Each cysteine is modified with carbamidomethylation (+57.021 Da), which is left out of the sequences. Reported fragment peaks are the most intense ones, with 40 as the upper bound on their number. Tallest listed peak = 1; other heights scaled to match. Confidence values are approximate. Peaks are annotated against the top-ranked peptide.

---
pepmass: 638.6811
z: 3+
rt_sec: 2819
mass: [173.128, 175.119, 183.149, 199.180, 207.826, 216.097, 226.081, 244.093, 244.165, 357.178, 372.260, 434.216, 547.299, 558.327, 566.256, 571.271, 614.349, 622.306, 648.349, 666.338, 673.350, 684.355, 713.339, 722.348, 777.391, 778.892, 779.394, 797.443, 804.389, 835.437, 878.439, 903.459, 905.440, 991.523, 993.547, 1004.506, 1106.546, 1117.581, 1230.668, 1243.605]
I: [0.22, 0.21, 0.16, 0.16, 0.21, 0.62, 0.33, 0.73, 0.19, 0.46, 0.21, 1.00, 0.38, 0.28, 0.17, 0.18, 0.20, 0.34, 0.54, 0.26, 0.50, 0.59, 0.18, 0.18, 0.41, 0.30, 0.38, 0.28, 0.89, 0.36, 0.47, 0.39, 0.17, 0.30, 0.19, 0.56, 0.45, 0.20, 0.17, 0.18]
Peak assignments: 183.15 a2, 244.17 y2, 372.26 y3, 558.33 y5, 571.27 int. PESGTV, 666.34 b7-H2O, 673.35 y6, 684.36 b7, 797.44 b8, 804.39 y7, 903.46 y8, 1004.51 y9, 1117.58 y10, 1230.67 y11
Likeliest peptide: LPESGTVLLTVMDADKPK
Est. probability: 99%
Chemical formula: C84H144N20O28S
Calculated monoisotopic mass: 1913.0180 Da
Mass error: +1.8 ppm
Intensity explained: 35%
Bond coverage: 9 of 17
Looks chimeric with: NELLEAHDITETIGAMR, 3+, precursor 638.32. Ions: 175.12 y1, 244.09 b2, 357.18 b3, 434.22 y4, 547.30 y5, 648.35 y6, 777.39 y7, 878.44 y8, 991.52 y9, 1106.55 y10, 1243.61 y11

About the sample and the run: Sampled organism(s): Burkholderia sp. H5.7(2011). Sample details: strain: SRS-46; genome: SAMN08567954; material: cells; treatment: uranyl nitrate; dose: 1000 µM uranium; time: 1 day; medium: 4 M medium with 0.04% yeast extract. Cleavage enzyme: trypsin. The experiment used Q Exactive as its mass spectrometer.